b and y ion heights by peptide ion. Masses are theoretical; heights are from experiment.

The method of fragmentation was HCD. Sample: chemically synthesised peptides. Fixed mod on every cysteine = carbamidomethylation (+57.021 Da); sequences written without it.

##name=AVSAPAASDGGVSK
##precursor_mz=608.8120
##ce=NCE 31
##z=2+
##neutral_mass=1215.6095
m/z,Intensität,Zuordnung
147.113,24,y1
171.113,24,b2
258.145,20,b3
329.182,7,b4
444.725,74,y10 2+
447.256,7,y5
480.243,9,y11 2+
573.293,7,y13 2+
649.315,10,y7
720.352,12,y8
791.389,11,y9
888.442,100,y10
959.479,6,y11
1046.511,28,y12

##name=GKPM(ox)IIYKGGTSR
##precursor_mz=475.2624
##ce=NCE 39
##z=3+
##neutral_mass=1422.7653
m/z,Intensität,Zuordnung
175.119,12,y1
182.103,2,y3 2+
186.124,22,b2
215.610,1,b4 2+
262.151,4,y2
283.176,1,b3
303.172,7,y6 2+
363.199,3,y3
384.704,6,y7 2+
410.225,1,b7 2+
420.220,12,y4
430.212,2,b4
441.246,7,y8 2+
477.242,100,y5
497.788,8,y9 2+
502.784,2,b9 2+
531.294,1,b10 2+
543.296,4,b5
571.305,8,y10 2+
605.337,35,y6
619.832,10,y11 2+
656.380,2,b6
768.400,50,y7
819.443,1,b7
881.484,30,y8
994.568,20,y9
1004.560,1,b9
1141.603,1,y10

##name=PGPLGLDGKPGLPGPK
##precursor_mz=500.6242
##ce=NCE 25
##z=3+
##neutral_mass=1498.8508
m/z,Intensität,Zuordnung
147.113,14,y1
155.081,35,b2
244.166,7,y2
333.203,55,y7 2+
365.218,18,b4
398.240,15,y4
422.240,14,b5
425.761,40,y9 2+
495.274,11,b11 2+
535.324,23,b6
539.816,8,y11 2+
568.327,40,y12 2+
624.869,15,y13 2+
628.854,6,b14 2+
650.351,41,b7
665.398,100,y7
673.396,75,y14 2+
701.906,90,y15 2+
835.467,12,b9

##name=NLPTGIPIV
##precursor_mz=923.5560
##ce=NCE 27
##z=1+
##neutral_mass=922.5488
m/z,Intensität,Zuordnung
228.134,2,b2
231.170,2,y2
325.187,3,b3
328.223,43,y3
441.307,3,y4
483.256,14,b5
596.340,100,b6
693.393,3,b7
696.429,38,y7
806.477,3,b8
809.513,2,y8

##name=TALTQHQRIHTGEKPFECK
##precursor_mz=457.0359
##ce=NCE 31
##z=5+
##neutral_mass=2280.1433
m/z,Intensität,Zuordnung
147.113,75,y1
173.092,70,b2
307.143,47,y2
340.657,86,y5 2+
497.737,18,y8 2+
501.258,23,y12 3+
515.282,36,b5
543.944,23,y13 3+
548.261,25,y9 2+
583.254,32,y4
589.630,77,y14 3+
665.999,85,y16 3+
680.307,100,y5

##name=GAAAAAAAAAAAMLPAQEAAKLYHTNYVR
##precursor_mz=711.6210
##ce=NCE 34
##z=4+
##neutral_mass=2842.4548
m/z,Intensität,Zuordnung
129.066,18,b2
136.074,49,Imm-Y
175.119,27,y1
200.103,45,b3
271.140,25,b4
342.177,21,b5
413.214,23,b6
484.251,17,b7
555.289,13,b8
555.290,13,y14 3+
587.641,20,y15 3+
626.326,7,b9
652.341,12,y5
668.362,7,y11 2+
697.363,12,b10
768.400,10,b11
789.400,21,y6
796.913,10,y13 2+
832.431,6,y14 2+
839.437,10,b12
880.958,100,y15 2+
929.485,8,y28 3+
937.500,28,y16 2+
946.507,7,b22 2+
952.464,21,y7
1003.020,19,y17 2+
1038.538,19,y18 2+
1065.548,18,y8
1074.057,13,y19 2+
1109.576,12,y20 2+
1193.643,10,y9
1264.680,8,y10

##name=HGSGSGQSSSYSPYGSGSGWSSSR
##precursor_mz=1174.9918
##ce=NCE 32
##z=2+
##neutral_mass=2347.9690
m/z,Intensität,Zuordnung
175.119,16,y1
195.088,93,b2
262.151,10,y2
282.120,20,b3
339.141,13,b4
349.183,16,y3
426.173,17,b5
436.215,18,y4
483.195,21,b6
611.253,22,b7
622.294,7,y5
679.316,9,y6
698.285,18,b8
766.348,15,y7
785.317,12,b9
823.369,24,y8
872.349,8,b10
910.401,23,y9
967.423,46,y10
1035.413,23,b11
1122.445,32,b12
1130.486,10,y11
1227.539,100,y12
1314.571,42,y13
1477.634,16,y14
1526.614,8,b16
1564.666,12,y15
1651.698,10,y16
1738.730,14,y17

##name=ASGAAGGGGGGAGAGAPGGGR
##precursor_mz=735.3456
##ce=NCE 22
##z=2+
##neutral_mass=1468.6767
m/z,Intensität,Zuordnung
287.135,7,b4
346.183,4,y4
358.172,12,b5
415.194,6,b6
443.236,100,y5
472.215,7,b7
514.273,7,y6
529.237,4,b8
556.763,12,y16 2+
571.295,25,y7
586.258,4,b9
592.282,11,y17 2+
642.332,7,y8
643.279,5,b10
699.353,29,y9
770.390,4,y10
771.338,13,b12
827.412,9,y11
884.433,9,y12
899.397,14,b14
941.455,13,y13
998.476,14,y14
1027.455,50,b16
1055.498,20,y15
1112.519,38,y16
1183.556,7,y17

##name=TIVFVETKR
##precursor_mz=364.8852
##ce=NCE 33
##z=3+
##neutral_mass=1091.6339
m/z,Intensität,Zuordnung
175.119,36,y1
202.634,2,y3 2+
215.139,14,b2
267.156,1,y4 2+
303.214,6,y2
314.207,2,b3
316.690,11,y5 2+
390.224,15,y6 2+
404.262,33,y3
439.758,3,y7 2+
533.304,79,y4
632.373,100,y5
779.441,46,y6
790.435,1,b7
878.509,2,y7

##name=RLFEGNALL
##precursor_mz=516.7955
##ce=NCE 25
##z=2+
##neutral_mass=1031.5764
m/z,Intensität,Zuordnung
132.102,14,y1
245.186,12,y2
270.192,1,b2
302.166,1,b5 2+
316.223,1,y3
359.188,9,b6 2+
394.706,41,b7 2+
417.261,2,b3
451.248,6,b8 2+
546.303,3,b4
603.325,2,b5
616.330,1,y6
717.368,24,b6
788.405,100,b7
901.489,29,b8

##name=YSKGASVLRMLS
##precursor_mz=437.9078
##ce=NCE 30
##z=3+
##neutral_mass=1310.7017
m/z,Intensität,Zuordnung
106.050,60,y1
219.134,5,y2
251.103,4,b2
436.219,3,b4
481.775,56,b9 2+
506.276,34,y4
531.310,4,y10 2+
547.295,26,b10 2+
574.826,8,y11 2+
594.288,19,b6
603.837,5,b11 2+
619.360,100,y5
693.357,6,b7
718.428,15,y6
805.460,6,y7
933.519,12,y9

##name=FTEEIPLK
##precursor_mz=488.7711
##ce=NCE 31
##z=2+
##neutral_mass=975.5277
m/z,Intensität,Zuordnung
147.113,14,y1
249.123,14,b2
260.197,5,y2
357.250,100,y3
378.166,1,b3
415.237,2,y7 2+
470.334,16,y4
507.209,3,b4
599.376,14,y5
620.293,1,b5
717.345,1,b6
728.419,50,y6
829.467,40,y7